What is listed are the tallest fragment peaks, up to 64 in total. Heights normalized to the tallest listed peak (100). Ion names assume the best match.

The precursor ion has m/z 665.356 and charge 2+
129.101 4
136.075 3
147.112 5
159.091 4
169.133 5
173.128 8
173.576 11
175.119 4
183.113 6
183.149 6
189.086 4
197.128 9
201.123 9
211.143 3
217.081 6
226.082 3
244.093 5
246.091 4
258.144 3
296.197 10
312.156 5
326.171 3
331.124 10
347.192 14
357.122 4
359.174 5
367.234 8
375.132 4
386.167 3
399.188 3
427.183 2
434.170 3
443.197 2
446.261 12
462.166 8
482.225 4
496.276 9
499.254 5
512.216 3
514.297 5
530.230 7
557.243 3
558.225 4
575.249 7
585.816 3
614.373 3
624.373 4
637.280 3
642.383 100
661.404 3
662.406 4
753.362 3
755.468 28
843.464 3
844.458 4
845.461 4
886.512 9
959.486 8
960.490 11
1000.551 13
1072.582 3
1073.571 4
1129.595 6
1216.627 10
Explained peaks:
- y1-H2O, 129.101
- y1, 147.112
- internal PV-CO, 169.133
- a2, 173.128
- b2-H2O, 183.113
- internal IP-CO, 183.149
- internal SE-CO, 189.086
- internal PV, 197.128
- b2, 201.123
- internal IP, 211.143
- internal SE, 217.081
- internal EN-H2O, 226.082
- internal EN, 244.093
- internal NM, 246.091
- y2-H2O, 258.144
- internal PVV, 296.197
- b3-H2O, 312.156
- internal SEN, 331.124
- y3, 347.192
- internal ENM-H2O, 357.122
- internal NMI, 359.174
- internal PVVA, 367.234
- internal ENM, 375.132
- b4-NH3, 427.183
- y4, 446.261
- internal SENM, 462.166
- internal PVVAE, 496.276
- b5-H2O, 557.243
- b5-NH3, 558.225
- b5, 575.249
- y6-H2O, 624.373
- y6, 642.383
- y7, 755.468
- y8, 886.512
- y9, 1000.551
- y10, 1129.595
- y11, 1216.627
Suggested sequence: ISENMIPVVAEK
Estimated probability: 0.99
Chemical formula: C58H100N14O19S | Monoisotopic mass: 1328.7010 Da | Matched intensity: 76% | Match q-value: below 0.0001 | Organism: Mus musculus | Precursor neutral mass: 1328.697 Da | Order not fixed by the main ion series: P7-V8, A10-E11

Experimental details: The analysed material came from Mus musculus. Recorded for this sample: material: lacrimal gland; strain: BALB/c; health: healthy control; time: 38 weeks of age; extract: urea lysate, S-Trap tryptic digest. Protease for the digest: trypsin. Peptides were fragmented with HCD and the spectra were recorded on Orbitrap Fusion ETD.